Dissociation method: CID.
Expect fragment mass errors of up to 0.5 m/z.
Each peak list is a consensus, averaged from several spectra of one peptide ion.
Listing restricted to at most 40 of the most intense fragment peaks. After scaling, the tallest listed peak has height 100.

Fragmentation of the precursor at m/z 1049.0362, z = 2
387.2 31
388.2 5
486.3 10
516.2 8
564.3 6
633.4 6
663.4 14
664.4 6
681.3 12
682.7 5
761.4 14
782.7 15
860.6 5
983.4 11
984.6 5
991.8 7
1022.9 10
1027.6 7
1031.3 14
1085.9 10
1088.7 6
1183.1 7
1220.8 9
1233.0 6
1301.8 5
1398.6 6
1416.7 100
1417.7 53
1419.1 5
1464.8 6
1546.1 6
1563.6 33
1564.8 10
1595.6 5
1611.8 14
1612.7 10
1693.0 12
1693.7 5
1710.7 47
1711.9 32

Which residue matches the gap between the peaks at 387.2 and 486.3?
That is a gap of 99.1, so it matches valine (V) (residue mass 99.1).

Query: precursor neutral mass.
2096.058 Da. Working: subtract the proton mass 1.00728 from the m/z, then multiply by 2.

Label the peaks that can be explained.
387.2: y3 +PDR; 486.3: y4 +V; 633.4: y5 +F; 761.4: y6 +Q; 860.6: y7 +V; 1088.7: y9 +EV; 1416.7: y13; 1563.6: y14 +F; 782.7: y14^2+; 681.3: b6; 1464.8: b14; 1611.8: b15 +F; 1710.7: b16 +V; 1398.6: y13-H2O; 516.2: b5-H2O; 663.4: b6-H2O; 1693.0: b16-H2O; 1693.7: b16-NH3; 388.2: y3 M+1; 664.4: b6-H2O M+1; 1417.7: y13 M+1; 1612.7: b15 M+1

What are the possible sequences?
GYVTLFPSGSEVVQFVPDR (0.99)

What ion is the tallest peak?
mz=1416.7; ion=y13; description=the last 13 residues (PSGSEVVQFVPDR), charge 1+

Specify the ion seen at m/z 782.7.
m/z 782.7 is due to y14^2+, that is, the last 14 residues (FPSGSEVVQFVPDR), charge 2+.

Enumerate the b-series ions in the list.
b6, b14, b15 and b16.